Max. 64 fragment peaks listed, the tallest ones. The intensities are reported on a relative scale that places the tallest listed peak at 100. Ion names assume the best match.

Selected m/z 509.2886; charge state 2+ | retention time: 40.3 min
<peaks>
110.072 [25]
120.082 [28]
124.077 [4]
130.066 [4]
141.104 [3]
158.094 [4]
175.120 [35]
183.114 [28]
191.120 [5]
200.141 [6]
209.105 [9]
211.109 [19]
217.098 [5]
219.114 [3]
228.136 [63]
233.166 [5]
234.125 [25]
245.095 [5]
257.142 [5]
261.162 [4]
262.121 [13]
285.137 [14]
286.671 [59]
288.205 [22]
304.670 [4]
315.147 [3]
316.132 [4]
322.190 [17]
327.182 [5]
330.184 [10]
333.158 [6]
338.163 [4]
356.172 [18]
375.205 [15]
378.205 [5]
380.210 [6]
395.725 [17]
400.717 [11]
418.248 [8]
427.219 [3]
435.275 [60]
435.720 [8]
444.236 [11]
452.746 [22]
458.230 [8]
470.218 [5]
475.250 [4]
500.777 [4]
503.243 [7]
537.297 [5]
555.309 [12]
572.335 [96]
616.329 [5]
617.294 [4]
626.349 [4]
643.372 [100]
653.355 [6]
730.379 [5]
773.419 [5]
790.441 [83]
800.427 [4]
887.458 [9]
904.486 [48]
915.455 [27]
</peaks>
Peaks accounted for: 175.120 (y1), 288.205 (y2), 435.275 (y3), 572.335 (y4), 286.671 (y4++), 643.372 (y5), 322.190 (y5++), 790.441 (y6), 395.725 (y6++), 904.486 (y7), 452.746 (y7++), 228.136 (b2), 375.205 (b3), 730.379 (b6), 158.094 (y1-NH3), 418.248 (y3-NH3), 555.309 (y4-NH3), 626.349 (y5-NH3), 773.419 (y6-NH3), 887.458 (y7-NH3), 444.236 (y7-NH3++), 211.109 (b2-NH3), 200.141 (a2), 500.777 (prec-NH3++), 191.120 (internal FA-CO), 209.105 (internal AH), 219.114 (internal FA), 233.166 (internal FL-CO), 234.125 (internal NF-CO), 257.142 (internal HF-CO), 261.162 (internal FL), 262.121 (internal NF), 285.137 (internal HF), 333.158 (internal NFA), 356.172 (internal FAH), 470.218 (internal NFAH), 503.243 (internal FAHF), 110.072 (immonium H), 120.082 (immonium F)
Ranking:
- INFAHFLR (confidence 0.99)
Precursor mass error: +6.9 ppm
Matched intensity: 84%
Species: Homo sapiens
Measured neutral mass: 1016.563 Da
Stretches of unproven order: none

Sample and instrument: Biological source: Homo sapiens. The peptides come from proteins digested with trypsin. Fragmented by HCD.